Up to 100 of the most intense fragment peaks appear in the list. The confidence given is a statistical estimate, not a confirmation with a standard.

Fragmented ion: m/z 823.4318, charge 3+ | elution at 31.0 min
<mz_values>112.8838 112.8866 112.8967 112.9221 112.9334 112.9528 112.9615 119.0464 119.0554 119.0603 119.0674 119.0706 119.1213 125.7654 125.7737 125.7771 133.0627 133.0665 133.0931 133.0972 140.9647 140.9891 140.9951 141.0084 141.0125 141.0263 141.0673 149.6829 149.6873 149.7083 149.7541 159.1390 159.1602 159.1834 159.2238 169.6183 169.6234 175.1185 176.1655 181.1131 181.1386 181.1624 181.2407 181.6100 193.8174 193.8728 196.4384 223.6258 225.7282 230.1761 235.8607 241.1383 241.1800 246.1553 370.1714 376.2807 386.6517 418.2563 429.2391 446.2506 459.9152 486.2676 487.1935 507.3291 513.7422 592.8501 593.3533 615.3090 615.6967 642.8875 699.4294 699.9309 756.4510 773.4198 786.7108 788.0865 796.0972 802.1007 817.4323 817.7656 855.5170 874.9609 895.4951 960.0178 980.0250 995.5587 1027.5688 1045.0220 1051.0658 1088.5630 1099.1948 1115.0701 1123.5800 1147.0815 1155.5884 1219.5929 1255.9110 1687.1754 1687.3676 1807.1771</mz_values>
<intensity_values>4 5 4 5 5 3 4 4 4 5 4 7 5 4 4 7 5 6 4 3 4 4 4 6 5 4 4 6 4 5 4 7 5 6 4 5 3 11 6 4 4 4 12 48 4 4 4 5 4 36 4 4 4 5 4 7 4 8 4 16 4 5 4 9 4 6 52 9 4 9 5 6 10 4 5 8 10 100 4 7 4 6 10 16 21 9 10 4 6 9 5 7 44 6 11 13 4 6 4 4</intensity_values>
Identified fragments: 175.12 = y1 +R, 446.25 = b2 +(tmt)-SE, 507.33 = b5++ +PIK(tmt), 593.35 = b7++ +GD, 642.89 = b8++ +V, 699.43 = b9++ +L, 756.45 = b10++ +N, 895.50 = b12++ +YD, 960.02 = b13++ +E, 486.27 = y4-CH4SO, 418.26 = a2, 802.10 = prec-CH4SO+++, 817.43 = prec-H2O+++, 817.77 = prec-NH3+++, 699.93 = b9++ M+1
Top hit: (tmt)-SEPIK(tmt)GDVLNYDEVM(ox)ER
Confidence: firm
PTMs: a TMT 6/10/11-plex tag on the N-terminus, a TMT 6/10/11-plex tag on K5 and oxidation on M15; Monoisotopic mass: 2467.2670 Da; Matched intensity: 32%; Cleavages seen: 9 of 16; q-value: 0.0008; From protein: Formate acetyltransferase 1 (pflB, P09373); Organism: Escherichia coli; Observed mass: 2467.274 Da; Order not shown by the fragments: S1-E2, P3-K5, G6-D7, Y11-D12, V14-E16

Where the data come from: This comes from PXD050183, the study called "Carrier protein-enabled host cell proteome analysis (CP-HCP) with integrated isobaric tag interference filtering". Species of origin: Escherichia coli. Conditions of this sample: strain: DH5-alpha; material: cell lysate digest; medium: LB broth. The protein sample was treated with trypsin for digestion. Tandem mass spectra were obtained on Orbitrap Fusion by means of HCD fragmentation.